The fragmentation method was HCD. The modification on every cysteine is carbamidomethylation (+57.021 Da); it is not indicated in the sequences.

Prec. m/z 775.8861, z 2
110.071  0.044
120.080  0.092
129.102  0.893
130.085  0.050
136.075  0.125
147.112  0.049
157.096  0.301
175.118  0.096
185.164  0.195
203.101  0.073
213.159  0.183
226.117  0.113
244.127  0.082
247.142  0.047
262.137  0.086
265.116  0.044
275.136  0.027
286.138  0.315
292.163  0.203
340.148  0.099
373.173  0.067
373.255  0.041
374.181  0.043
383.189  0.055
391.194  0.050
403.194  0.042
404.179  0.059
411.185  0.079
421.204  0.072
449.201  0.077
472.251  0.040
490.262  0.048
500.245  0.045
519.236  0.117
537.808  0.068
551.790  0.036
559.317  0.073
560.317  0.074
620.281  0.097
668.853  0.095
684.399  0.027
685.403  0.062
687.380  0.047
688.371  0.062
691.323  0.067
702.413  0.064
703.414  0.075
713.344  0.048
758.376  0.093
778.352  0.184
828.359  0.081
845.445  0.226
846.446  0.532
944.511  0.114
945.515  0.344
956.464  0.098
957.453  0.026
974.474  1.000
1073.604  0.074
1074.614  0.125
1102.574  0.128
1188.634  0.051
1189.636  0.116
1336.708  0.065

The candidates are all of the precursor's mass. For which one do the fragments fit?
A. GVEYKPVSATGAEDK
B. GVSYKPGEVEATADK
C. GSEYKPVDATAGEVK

Candidate A: GVEYKPVSATGAEDK. The counts of b and y ions that match are 12 for A, 4 for B and 1 for C.

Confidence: 99%
Peak assignments:
mz,ion
129.102,a2
130.085,y1-NH3
136.075,imm. Y
147.112,y1
157.096,b2
244.127,y2-H2O
262.137,y2
286.138,b3
292.163,int(YK)
373.173,y3-H2O
421.204,a4
449.201,b4
519.236,y5
551.790,y11++
620.281,y6
691.323,y7
778.352,y8
956.464,y10-H2O
957.453,y10-NH3
974.474,y10
1102.574,y11